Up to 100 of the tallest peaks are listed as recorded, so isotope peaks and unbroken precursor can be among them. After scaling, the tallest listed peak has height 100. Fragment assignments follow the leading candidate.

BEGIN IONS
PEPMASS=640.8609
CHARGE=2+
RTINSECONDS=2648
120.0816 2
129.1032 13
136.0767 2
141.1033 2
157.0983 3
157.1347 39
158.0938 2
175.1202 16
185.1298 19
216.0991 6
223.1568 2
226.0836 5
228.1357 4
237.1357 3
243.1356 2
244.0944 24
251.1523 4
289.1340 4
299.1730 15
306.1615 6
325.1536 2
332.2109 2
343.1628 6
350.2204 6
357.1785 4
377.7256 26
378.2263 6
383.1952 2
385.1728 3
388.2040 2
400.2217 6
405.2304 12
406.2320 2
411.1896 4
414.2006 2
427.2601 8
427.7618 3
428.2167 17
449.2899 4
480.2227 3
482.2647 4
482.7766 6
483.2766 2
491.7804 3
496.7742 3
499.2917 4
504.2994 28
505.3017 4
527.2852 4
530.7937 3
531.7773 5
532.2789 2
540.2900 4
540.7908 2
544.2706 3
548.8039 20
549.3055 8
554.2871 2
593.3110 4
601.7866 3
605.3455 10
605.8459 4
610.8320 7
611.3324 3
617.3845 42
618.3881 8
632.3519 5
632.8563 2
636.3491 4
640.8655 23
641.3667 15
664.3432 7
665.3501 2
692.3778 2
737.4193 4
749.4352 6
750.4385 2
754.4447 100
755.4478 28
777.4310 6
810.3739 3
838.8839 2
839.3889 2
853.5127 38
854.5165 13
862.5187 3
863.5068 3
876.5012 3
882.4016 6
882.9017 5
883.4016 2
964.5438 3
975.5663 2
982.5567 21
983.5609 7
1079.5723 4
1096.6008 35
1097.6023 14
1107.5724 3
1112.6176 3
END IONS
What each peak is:
  157.1347 a2
  158.0938 y1-NH3
  175.1202 y1
  185.1298 b2
  216.0991 internal NE-CO
  223.1568 internal HL-CO
  226.0836 internal NE-H2O
  228.1357 internal LN
  237.1357 internal VH
  244.0944 internal NE
  251.1523 internal HL
  289.1340 y2-NH3
  299.1730 b3
  306.1615 y2
  325.1536 internal NEV-H2O
  343.1628 internal NEV
  350.2204 internal VHL
  357.1785 internal LNE
  377.7256 y6++
  378.2263 y6++ isotope
  388.2040 y3-NH3
  400.2217 a4
  405.2304 y3
  406.2320 y3 isotope
  411.1896 b4-NH3
  427.2601 y7++
  427.7618 y7++ isotope
  428.2167 b4
  449.2899 internal VHLV
  480.2227 internal NEVH
  482.7766 y8-H2O++
  483.2766 y8-H2O++ isotope
  491.7804 y8++
  499.2917 a5
  504.2994 y4
  505.3017 y4 isotope
  527.2852 b5
  540.2900 y9-NH3++
  540.7908 y9-NH3++ isotope
  548.8039 y9++
  549.3055 y9++ isotope
  605.3455 y10++
  605.8459 y10++ isotope
  617.3845 y5
  618.3881 y5 isotope
  632.3519 precursor-NH3++
  632.8563 precursor-NH3++ isotope
  636.3491 a6
  640.8655 precursor++
  641.3667 precursor++ isotope
  664.3432 b6
  665.3501 b6 isotope
  737.4193 y6-NH3
  749.4352 a7
  750.4385 a7 isotope
  754.4447 y6
  755.4478 y6 isotope
  777.4310 b7
  853.5127 y7
  854.5165 y7 isotope
  876.5012 b8
  964.5438 y8-H2O
  975.5663 b9
  982.5567 y8
  983.5609 y8 isotope
  1079.5723 y9-NH3
  1096.6008 y9
  1097.6023 y9 isotope
Peptide candidates:
#1 ALNEVHLVVMR	99%
PTMs: none
Calculated mass: 1279.7071 Da
Mass error: +0.1 ppm
Share of listed intensity explained: 88%
Backbone bonds with an ion: 10 of 10
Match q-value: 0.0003
Observed mass: 1279.707 Da
Specificity: one end was not made by the enzyme

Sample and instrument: For digestion, trypsin was used. Data were collected with HCD fragmentation on Orbitrap Exploris 480.